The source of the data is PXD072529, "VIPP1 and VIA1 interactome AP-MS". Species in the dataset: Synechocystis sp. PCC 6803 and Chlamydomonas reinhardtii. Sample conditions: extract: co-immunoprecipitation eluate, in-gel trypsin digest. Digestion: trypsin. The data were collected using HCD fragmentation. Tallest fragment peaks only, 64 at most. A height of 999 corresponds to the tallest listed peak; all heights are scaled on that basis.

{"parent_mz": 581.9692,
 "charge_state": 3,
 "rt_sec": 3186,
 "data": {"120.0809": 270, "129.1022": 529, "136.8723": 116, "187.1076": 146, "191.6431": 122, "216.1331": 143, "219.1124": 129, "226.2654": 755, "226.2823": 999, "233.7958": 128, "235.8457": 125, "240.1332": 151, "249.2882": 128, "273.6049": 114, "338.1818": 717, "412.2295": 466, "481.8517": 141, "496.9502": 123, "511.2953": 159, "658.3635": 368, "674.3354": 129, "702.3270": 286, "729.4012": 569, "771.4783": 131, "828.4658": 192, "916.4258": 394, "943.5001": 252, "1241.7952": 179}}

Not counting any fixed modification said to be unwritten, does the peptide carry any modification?
No, none.

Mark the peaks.
412.2295: y3+ +HQK | 511.2953: y4+ +V | 658.3635: y5+ +F | 729.4012: y6+ +A | 828.4658: y7+ +V | 943.5001: y8+ +D | 216.1331: b2+ +SK | 702.3270: b6+ | 916.4258: b8+ +VD | 129.1022: y1-H2O+ | 674.3354: a6+ | 120.0809: imm F

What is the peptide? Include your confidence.
SKEEEVVDVAFVHQK - secure, 99%

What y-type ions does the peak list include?
y3, y4, y5, y6, y7 and y8.